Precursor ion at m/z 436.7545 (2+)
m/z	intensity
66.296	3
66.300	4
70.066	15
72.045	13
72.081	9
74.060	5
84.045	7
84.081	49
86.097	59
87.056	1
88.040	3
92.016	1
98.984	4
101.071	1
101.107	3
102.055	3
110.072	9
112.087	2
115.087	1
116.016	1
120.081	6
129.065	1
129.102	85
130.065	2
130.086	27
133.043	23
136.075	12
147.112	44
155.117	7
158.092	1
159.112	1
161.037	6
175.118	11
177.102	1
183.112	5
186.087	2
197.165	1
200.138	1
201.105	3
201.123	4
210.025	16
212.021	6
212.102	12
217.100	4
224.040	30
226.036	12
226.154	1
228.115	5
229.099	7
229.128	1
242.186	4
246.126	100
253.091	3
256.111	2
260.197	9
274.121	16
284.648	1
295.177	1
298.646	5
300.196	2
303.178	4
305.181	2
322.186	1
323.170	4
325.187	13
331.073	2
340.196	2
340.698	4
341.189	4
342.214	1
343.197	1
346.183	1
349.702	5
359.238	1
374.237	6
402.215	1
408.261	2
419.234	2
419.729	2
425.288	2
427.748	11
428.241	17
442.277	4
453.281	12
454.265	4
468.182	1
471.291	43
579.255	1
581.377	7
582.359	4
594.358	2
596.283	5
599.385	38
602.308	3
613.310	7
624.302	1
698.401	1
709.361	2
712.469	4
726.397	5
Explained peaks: 147.112 = y1 | 260.197 = y2 | 374.237 = y3 | 471.291 = y4 | 599.385 = y5 | 300.196 = y5^2 | 712.469 = y6 | 274.121 = b2 | 402.215 = b3 | 613.310 = b5 | 726.397 = b6 | 129.102 = y1-H2O | 130.086 = y1-NH3 | 242.186 = y2-H2O | 453.281 = y4-H2O | 454.265 = y4-NH3 | 582.359 = y5-NH3 | 256.111 = b2-H2O | 596.283 = b5-NH3 | 298.646 = b5-NH3^2 | 709.361 = b6-NH3 | 133.043 = a1 | 246.126 = a2 | 698.401 = a6 | 427.748 = p-H2O^2 | 428.241 = p-NH3^2 | 212.102 = internal PN | 226.154 = internal KP | 325.187 = internal PNL | 340.196 = internal KPN | 70.066 = imm(P) | 84.081 = imm(K-NH3) | 86.097 = imm(L/I) | 87.056 = imm(N) | 101.107 = imm(K)
Plausible peptides:
- C[Carbamidomethyl]IKPNLK - 0.99
PTMs: carbamidomethylation on C1; Calculated mass: 871.4950 Da; Cleavages seen: 6 of 6; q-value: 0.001; Protein: Unconventional myosin-VI (Myo6, Q64331); Taxon: Mus musculus; Observed mass: 871.494 Da; Residues the ladder does not order: none

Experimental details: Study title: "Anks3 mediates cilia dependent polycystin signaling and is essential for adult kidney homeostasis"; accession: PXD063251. The sample was taken from Mus musculus. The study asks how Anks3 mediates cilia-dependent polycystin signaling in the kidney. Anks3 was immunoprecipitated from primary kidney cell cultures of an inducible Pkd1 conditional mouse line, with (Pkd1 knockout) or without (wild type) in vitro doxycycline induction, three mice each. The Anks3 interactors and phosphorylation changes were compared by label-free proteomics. The protein sample was treated with trypsin for digestion. Mass spectrometer used: Q Exactive Plus.